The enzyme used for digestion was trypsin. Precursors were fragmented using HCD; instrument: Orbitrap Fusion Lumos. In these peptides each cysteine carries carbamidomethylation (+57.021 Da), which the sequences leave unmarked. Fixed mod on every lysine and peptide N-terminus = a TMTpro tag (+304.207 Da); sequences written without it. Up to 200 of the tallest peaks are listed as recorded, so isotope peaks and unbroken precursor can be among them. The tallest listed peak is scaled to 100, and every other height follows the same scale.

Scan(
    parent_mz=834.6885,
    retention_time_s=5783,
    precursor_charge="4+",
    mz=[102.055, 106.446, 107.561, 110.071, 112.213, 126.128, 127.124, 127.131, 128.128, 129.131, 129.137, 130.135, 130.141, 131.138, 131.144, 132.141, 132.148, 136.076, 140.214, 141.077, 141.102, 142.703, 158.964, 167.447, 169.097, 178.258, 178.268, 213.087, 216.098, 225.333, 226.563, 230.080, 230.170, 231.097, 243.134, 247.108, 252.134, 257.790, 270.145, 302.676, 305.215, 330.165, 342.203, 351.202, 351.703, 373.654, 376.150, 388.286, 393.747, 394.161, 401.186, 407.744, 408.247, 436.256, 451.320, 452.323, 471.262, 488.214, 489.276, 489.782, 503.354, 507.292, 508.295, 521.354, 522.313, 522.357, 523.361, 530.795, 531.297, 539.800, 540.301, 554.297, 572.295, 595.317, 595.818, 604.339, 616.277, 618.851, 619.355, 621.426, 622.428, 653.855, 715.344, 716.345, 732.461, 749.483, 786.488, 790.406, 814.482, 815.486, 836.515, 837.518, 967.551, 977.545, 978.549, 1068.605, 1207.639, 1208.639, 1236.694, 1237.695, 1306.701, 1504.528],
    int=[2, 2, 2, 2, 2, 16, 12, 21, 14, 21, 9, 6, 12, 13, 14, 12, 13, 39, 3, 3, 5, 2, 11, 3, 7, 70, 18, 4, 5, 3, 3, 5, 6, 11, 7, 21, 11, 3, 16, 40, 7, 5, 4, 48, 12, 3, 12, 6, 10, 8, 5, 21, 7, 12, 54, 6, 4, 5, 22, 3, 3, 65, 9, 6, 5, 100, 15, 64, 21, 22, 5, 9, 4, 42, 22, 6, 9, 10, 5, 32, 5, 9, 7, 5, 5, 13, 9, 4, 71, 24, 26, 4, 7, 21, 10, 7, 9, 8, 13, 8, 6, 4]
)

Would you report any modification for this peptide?
None.

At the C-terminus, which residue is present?
Lysine [K].

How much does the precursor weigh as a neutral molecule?
Applying (m/z − 1.00728) × 4 yields 3334.725 Da.

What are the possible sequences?
- MAPPIYTEVLEYDDGTPATMSQVAK: 90%

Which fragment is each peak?
- 522.357: y2
- 814.482: b5
- 507.292: b2
- 451.320: y1
- 136.076: imm Y
- 621.426: y3
- 836.515: y5
- 815.486: b5 isotope
- 977.545: b6
- 129.131: tag reporter
- 127.131: tag reporter
- 126.128: tag reporter
- 270.145: int. TPA
- 523.361: y2 isotope
- 131.144: tag reporter
- 128.128: tag reporter
- 131.138: tag reporter
- 132.148: tag reporter
- 1236.694: y9
- 749.483: y4
- 132.141: tag reporter
- 436.256: b1
- 127.124: tag reporter
- 130.141: tag reporter
- 376.150: int. YTE-H2O
- 252.134: int. TPA-H2O
- 231.097: int. TE
- 978.549: b6 isotope
- 618.851: y9^2
- 786.488: a5
- 129.137: tag reporter
- 616.277: int. PATMSQ
- 508.295: b2 isotope
- 1207.639: b8
- 1237.695: y9 isotope
- 394.161: int. YTE
- 1208.639: b8 isotope
- 1068.605: y7
- 243.134: int. LE
- 305.215: intact tag
- 967.551: y6
- 169.097: int. AP
- 604.339: b3
- 130.135: tag reporter
- 1306.701: b9
- 452.323: y1 isotope
- 619.355: y9^2 isotope
- 330.165: int. TEV
- 622.428: y3 isotope
- 732.461: y4-NH3
- 141.102: int. AP-CO
- 488.214: int. PATMS
- 216.098: int. SQ
- 401.186: int. PATM
- 837.518: y5 isotope
- 342.203: int. EVL
- 471.262: int. PPIY
- 213.087: int. TE-H2O
- 102.055: imm E

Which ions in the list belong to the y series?
y1, y2, y3, y4, y5, y6, y7 and y9.

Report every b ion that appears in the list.
b1, b2, b3, b5, b6, b8 and b9.